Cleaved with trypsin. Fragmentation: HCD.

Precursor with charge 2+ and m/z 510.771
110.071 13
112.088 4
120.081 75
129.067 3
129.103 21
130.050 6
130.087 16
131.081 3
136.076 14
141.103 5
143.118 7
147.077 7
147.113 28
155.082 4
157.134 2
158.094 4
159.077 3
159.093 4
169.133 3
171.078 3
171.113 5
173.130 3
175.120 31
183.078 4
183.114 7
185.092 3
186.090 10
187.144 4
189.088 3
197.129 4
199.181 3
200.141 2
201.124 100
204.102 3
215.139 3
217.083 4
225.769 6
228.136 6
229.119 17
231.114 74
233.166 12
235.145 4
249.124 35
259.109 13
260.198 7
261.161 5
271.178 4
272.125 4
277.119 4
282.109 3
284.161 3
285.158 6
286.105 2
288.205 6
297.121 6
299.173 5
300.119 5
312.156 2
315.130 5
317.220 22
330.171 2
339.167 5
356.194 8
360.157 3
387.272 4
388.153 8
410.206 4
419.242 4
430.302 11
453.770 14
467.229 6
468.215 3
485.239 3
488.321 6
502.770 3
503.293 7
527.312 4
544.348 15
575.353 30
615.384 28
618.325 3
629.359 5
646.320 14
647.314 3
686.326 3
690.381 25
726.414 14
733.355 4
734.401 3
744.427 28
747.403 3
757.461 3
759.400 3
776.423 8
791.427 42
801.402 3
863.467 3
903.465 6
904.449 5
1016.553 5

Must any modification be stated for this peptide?
No.

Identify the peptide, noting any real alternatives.
EFEANLGIK (0.99)

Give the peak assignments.
ion	m/z
y1	147.113
y2	260.198
y3	317.220
y4	430.302
y5	544.348
y6	615.384
y7	744.427
b2	277.119
y1-H2O	129.103
y1-NH3	130.087
y7-H2O	726.414
b2-H2O	259.109
b3-H2O	388.153
a2	249.124
int NLG	285.158
int EAN-H2O	297.121
int ANL	299.173
int EAN	315.130
int ANLG	356.194
imm F	120.081

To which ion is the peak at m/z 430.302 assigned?
m/z 430.302 is due to y4, that is, the last 4 residues (LGIK), charge 1+.

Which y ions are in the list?
y1, y2, y3, y4, y5, y6 and y7.